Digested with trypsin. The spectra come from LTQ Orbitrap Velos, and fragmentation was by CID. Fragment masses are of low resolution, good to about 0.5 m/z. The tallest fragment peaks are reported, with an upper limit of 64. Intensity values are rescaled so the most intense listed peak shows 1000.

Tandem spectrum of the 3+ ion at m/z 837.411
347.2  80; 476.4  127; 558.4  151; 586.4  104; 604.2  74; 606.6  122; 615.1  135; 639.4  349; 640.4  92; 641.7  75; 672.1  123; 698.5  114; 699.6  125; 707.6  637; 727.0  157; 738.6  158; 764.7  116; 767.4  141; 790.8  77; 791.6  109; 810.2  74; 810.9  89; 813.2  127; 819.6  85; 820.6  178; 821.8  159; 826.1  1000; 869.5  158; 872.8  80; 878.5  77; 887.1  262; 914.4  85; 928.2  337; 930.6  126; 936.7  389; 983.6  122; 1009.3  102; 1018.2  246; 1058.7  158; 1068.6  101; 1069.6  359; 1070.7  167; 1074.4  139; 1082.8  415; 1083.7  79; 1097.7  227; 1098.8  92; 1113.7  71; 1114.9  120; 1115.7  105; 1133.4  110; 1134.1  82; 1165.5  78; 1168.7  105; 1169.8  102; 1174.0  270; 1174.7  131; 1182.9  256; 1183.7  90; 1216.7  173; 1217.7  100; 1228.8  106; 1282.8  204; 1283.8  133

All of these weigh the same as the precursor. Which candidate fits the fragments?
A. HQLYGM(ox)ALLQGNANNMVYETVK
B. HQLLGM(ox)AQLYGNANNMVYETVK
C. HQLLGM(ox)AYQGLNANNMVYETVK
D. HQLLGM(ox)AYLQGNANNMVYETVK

Option: C; peptide: HQLLGM(ox)AYQGLNANNMVYETVK. Matched b and y ions stand at 25 for A, 25 for B, 31 for C and 27 for D.

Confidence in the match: 0.99
Marked peaks: 347.2 (y3), 476.4 (y4), 639.4 (y5), 738.6 (y6), 869.5 (y7), 983.6 (y8), 1097.7 (y9), 1168.7 (y10), 1282.8 (y11), 641.7 (y11++), 727.0 (y13++), 790.8 (y14++), 872.8 (y15++), 767.4 (b7), 930.6 (b8), 1058.7 (b9), 558.4 (b10++), 1228.8 (b11), 615.1 (b11++), 672.1 (b12++), 707.6 (b13++), 764.7 (b14++), 887.1 (b16++), 936.7 (b17++), 1018.2 (b18++), 1082.8 (b19++), 1133.4 (b20++), 1182.9 (b21++), 1009.3 (b18-H2O++), 698.5 (y12++ or b13-H2O++), 640.4 (y5 iso1), 1098.8 (y9 iso1), 1283.8 (y11 iso1)